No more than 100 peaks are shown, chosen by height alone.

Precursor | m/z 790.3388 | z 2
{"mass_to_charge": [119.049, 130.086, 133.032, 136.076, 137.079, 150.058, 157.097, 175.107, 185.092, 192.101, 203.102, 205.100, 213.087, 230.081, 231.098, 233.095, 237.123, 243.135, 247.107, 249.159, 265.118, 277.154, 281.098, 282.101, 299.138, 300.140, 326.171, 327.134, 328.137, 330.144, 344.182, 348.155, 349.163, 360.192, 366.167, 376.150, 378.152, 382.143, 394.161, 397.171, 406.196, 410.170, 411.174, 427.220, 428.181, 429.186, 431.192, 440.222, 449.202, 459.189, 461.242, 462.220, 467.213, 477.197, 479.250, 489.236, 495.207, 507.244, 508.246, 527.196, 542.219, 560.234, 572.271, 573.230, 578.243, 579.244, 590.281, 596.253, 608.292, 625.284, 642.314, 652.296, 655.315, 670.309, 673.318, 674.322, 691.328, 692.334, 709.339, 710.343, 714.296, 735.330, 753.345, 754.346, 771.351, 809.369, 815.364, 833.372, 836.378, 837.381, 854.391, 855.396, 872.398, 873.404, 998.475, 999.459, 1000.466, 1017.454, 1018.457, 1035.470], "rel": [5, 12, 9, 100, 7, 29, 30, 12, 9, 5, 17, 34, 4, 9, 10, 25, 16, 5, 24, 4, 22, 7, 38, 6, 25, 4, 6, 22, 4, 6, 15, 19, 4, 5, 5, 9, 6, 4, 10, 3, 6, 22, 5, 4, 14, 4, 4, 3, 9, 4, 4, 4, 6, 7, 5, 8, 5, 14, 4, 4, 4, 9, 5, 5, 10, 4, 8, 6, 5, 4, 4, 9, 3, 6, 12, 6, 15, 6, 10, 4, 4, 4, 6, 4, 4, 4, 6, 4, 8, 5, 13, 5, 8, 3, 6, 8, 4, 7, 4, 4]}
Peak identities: 150.06 (y1), 281.10 (y2), 382.14 (y3), 203.10 (b2), 366.17 (b3), 467.21 (b4), 596.25 (b5), 709.34 (b6), 872.40 (b7), 1035.47 (b8), 527.20 (y4-H2O), 185.09 (b2-H2O), 348.16 (b3-H2O), 449.20 (b4-H2O), 578.24 (b5-H2O), 691.33 (b6-H2O), 854.39 (b7-H2O), 1017.45 (b8-H2O), 175.11 (a2), 326.17 (TEL-H2O internal), 344.18 (TEL internal), 376.15 (YTE-H2O internal), 394.16 (YTE internal), 406.20 (ELY internal), 410.17 (YYT-H2O internal), 428.18 (YYT internal), 495.21 (TYTE internal), 507.24 (YTEL internal), 136.08 (immonium Y), 137.08 (immonium Y isotope), 282.10 (y2 isotope), 411.17 (YYT-H2O internal isotope), 429.19 (YYT internal isotope), 508.25 (YTEL internal isotope), 579.24 (b5-H2O isotope), 692.33 (b6-H2O isotope), 710.34 (b6 isotope), 855.40 (b7-H2O isotope), 873.40 (b7 isotope), 1018.46 (b8-H2O isotope)
Peptide call: TTYTELYYYTMM
Assignment confidence: confident, 99%
Calculated mass: 1578.6622 Da
Share of listed intensity explained: 49%
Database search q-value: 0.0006

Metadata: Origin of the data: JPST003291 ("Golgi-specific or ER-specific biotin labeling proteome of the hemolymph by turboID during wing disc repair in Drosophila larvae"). Species sampled: Drosophila melanogaster. The study asks which fat body-derived humoral proteins, secreted through the Golgi, support wing imaginal disc repair in Drosophila larvae. Golgi-targeted (Mgat2-V5-TurboID), ER-targeted (BirA*G3-ER) or cytosolic (V5-TurboID) biotin ligases were expressed in the fat body. Biotinylated hemolymph proteins were profiled at 0 h and 6 h after genetic wing disc ablation, or without ablation, in three biological replicates. Recorded for this sample: material: larval hemolymph; genotype: fat body Mgat2-V5-TurboID (Golgi-targeted); treatment: wing disc ablation. Protein cleavage by trypsin. Mass spectrometer: Q Exactive. Fragmentation method: HCD.